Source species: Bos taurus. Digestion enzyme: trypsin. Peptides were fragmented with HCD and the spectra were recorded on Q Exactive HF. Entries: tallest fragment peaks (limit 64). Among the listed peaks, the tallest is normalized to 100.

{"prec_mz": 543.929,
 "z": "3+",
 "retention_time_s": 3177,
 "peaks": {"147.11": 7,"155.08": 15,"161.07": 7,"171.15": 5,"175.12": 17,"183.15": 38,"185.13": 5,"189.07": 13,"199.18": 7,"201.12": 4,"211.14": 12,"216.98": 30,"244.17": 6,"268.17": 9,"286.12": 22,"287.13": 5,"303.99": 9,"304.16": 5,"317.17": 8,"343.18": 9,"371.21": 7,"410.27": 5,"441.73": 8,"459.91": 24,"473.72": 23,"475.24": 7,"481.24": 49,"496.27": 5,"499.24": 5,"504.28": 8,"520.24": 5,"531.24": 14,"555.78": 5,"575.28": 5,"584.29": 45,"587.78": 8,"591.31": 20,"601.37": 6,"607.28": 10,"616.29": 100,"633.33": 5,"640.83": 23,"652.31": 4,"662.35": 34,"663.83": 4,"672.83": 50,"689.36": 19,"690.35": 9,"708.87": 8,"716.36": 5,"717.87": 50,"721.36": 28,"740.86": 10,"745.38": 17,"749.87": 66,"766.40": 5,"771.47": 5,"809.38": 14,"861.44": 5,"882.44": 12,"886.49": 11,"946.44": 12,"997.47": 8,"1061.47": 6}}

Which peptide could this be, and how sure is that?
MGPLGLDHM[+15.9949]ASSIER
Reliability: 99%

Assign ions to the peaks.
155.08 [internal-GP]; 161.07 [a2]; 175.12 [y1]; 183.15 [internal-PL-CO]; 189.07 [b2]; 201.12 [internal-SI]; 211.14 [internal-PL]; 268.17 [internal-GPL]; 286.12 [b3]; 304.16 [y2]; 441.73 [y8-CH4SO 2+]; 473.72 [y8 2+]; 481.24 [y13 3+]; 496.27 [internal-PLGLD]; 499.24 [y9-CH4SO 2+]; 504.28 [y4]; 520.24 [b10 2+]; 531.24 [y9 2+]; 555.78 [y10-CH4SO 2+]; 584.29 [y11-CH4SO 2+]; 587.78 [y10 2+]; 591.31 [y5]; 616.29 [y11 2+]; 633.33 [internal-PLGLDH]; 640.83 [y12-CH4SO 2+]; 662.35 [y6]; 663.83 [y12-H2O 2+]; 672.83 [y12 2+]; 689.36 [y13-CH4SO 2+]; 717.87 [y14-CH4SO 2+]; 721.36 [y13 2+]; 740.86 [y14-H2O 2+]; 745.38 [y7-CH4SO]; 749.87 [y14 2+]; 809.38 [y7]; 882.44 [y8-CH4SO]; 946.44 [y8]; 997.47 [y9-CH4SO]; 1061.47 [y9]